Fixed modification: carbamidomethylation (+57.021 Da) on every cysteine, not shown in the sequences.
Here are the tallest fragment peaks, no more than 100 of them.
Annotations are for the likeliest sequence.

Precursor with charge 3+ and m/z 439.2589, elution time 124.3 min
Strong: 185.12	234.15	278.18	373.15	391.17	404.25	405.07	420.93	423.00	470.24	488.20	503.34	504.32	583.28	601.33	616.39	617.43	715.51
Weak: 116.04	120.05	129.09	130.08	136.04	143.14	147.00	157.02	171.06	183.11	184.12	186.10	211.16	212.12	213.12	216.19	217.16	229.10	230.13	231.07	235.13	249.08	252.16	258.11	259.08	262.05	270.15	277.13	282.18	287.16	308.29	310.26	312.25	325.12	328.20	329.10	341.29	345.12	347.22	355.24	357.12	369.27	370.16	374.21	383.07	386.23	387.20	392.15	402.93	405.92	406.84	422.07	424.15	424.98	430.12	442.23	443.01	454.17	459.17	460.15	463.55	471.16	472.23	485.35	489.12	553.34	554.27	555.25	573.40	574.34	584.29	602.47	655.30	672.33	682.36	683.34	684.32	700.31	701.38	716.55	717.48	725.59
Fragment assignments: y5 (503.34), y4 (404.25), y6 (616.39), y7 (715.51), y2 (234.15), b3-H2O (373.15), b3 (391.17), b4 (488.20), b4-H2O (470.24), b5-H2O (583.28), y5 iso1 (504.32), b5 (601.33), y6 iso1 (617.43), y7 iso1 (716.55), y4-NH3 (387.20), b6 (700.31), y2-H2O (216.19), y1-H2O (129.09), y1 (147.00), y3 (347.22), b2 (277.13), b2-H2O (259.08), b3-H2O iso1 (374.21), a2 (249.08), F immonium (120.05), b5 iso1 (602.47), y4-H2O (386.23), b3 iso1 (392.15), b4 iso1 (489.12), b6 iso1 (701.38)
Best hit: EFNPLVIVGLSK, 99%
Molecular formula: C62H102N14O17; Matched intensity: 56%; Taxon: Homo sapiens; Stretches of unproven order: E1-F2

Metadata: The sample was obtained from Homo sapiens. The sample: material: neuron-derived exosomes from blood plasma; clinical group: Parkinson disease; extract: L1CAM immunocapture, S-trap tryptic digest. The proteins were cleaved with trypsin. How were the spectra acquired? On Orbitrap Fusion, using HCD. Fragments were measured at unit resolution, so match them within 0.5 m/z.